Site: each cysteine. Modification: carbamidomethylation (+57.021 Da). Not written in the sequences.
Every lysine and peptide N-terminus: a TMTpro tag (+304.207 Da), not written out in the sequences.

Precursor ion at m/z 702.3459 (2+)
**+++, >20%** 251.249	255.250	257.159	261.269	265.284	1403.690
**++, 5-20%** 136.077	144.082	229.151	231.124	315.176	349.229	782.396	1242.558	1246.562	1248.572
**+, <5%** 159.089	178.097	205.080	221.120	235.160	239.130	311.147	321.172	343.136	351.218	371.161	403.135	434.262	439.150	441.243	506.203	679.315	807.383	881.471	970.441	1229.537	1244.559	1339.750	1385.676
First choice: EYGAGVCSTR
Estimated confidence: good
Modifications: only the fixed ones
Formula: C52[13C]7H95N15[15N]2O20S
Mass error: -4.5 ppm
Explained intensity: 31%
Bond coverage: 5 of 9
Fragment assignments:
- 136.077: immonium Y
- 434.262: b1
- 506.203: y4-NH3
- 679.315: y6
- 782.396: b5
- 807.383: y8
- 881.471: b6
- 970.441: y9
- 1403.690: precursor

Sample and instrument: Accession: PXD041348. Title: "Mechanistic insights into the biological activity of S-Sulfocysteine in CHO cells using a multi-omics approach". The sample comes from Cricetulus griseus. Recorded for this sample: run type: fraction series; strain: CHO-K1 GS; material: cells; extract: tryptic peptides, high pH reversed-phase fraction; fraction: fraction 2. For digestion, trypsin was used. Tandem mass spectra were obtained on timsTOF Pro.